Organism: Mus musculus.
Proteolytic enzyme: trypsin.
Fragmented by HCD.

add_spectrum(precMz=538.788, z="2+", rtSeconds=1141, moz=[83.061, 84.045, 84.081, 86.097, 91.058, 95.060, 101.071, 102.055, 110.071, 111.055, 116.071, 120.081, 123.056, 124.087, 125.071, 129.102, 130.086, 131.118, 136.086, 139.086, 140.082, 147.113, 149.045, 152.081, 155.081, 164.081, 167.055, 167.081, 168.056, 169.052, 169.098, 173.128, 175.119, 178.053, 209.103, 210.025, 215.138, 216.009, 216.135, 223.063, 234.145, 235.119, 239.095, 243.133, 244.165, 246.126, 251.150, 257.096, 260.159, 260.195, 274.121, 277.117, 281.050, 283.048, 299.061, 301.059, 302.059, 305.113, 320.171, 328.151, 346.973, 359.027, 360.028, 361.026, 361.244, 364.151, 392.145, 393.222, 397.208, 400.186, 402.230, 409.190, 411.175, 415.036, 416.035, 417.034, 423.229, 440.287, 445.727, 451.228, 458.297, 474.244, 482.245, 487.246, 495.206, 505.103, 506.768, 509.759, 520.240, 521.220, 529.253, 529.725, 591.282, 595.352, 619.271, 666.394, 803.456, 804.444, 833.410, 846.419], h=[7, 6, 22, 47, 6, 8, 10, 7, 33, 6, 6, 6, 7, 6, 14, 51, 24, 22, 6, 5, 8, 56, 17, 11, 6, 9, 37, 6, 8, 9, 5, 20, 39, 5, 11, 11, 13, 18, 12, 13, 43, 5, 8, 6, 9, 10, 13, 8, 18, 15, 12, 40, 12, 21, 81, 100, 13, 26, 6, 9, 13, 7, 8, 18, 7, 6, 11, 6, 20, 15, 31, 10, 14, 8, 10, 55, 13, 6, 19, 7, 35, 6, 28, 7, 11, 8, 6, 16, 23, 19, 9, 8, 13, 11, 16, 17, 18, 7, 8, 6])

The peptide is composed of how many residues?
Residue count: 9.

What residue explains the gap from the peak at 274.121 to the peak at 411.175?
The difference is 137.054, which corresponds to histidine (H), residue mass 137.059.

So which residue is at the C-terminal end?
K = lysine.

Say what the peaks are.
m/z 147.113: y1 +K
m/z 260.195: y2 +L
m/z 361.244: y3 +T
m/z 458.297: y4 +P
m/z 595.352: y5 +H
m/z 666.394: y6 +A
m/z 803.456: y7 +H
m/z 402.230: y7 2+
m/z 482.245: y8 2+ +C(cam)
m/z 274.121: b2 +LC(cam)
m/z 411.175: b3 +H
m/z 619.271: b5 +AH
m/z 409.190: b7 2+ +PT
m/z 129.102: y1-H2O
m/z 130.086: y1-NH3
m/z 440.287: y4-H2O
m/z 393.222: y7-H2O 2+
m/z 400.186: b7-H2O 2+
m/z 246.126: a2
m/z 591.282: a5
m/z 84.081: immonium K-NH3
m/z 86.097: immonium L/I
m/z 110.071: immonium H

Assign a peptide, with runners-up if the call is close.
LC(cam)HAHPTLK [almost certain]

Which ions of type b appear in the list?
b2, b3, b5 and b7.